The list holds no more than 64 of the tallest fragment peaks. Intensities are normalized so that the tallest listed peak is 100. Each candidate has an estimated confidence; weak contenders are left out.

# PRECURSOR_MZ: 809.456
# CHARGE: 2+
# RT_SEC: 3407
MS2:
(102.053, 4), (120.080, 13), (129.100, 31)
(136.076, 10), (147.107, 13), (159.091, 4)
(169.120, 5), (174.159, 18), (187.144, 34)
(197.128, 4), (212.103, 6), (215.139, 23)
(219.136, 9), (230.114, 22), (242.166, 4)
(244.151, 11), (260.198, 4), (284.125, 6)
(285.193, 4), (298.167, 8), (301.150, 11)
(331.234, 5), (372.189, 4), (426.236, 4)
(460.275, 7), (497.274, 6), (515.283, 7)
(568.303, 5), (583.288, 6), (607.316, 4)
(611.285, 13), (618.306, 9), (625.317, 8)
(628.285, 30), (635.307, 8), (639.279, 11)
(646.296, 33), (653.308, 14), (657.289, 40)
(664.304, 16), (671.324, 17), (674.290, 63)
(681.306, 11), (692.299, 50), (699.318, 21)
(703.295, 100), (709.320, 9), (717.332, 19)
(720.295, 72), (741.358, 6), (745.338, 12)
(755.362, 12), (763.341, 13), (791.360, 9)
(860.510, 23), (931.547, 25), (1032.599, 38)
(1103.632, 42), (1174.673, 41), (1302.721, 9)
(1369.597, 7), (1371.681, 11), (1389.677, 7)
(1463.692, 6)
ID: TLTQAATASSLLEALK (0.99)
Mods: none
Molecular formula: C70H124N18O25
Calculated monoisotopic mass: 1616.8985 Da
Matched intensity: 26%
Precursor neutral mass: 1616.897 Da
Fragment annotation: y2 (260.198), y3 (331.234), y4 (460.275), y8 (860.510), y9 (931.547), y10 (1032.599), y11 (1103.632), y12 (1174.673), y13 (1302.721), b2 (215.139), b5 (515.283), b2-H2O (197.128), b4-H2O (426.236), b5-H2O (497.274), a2 (187.144), internal-TQA (301.150), internal-TQAA (372.189)

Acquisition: Proteins were digested with trypsin.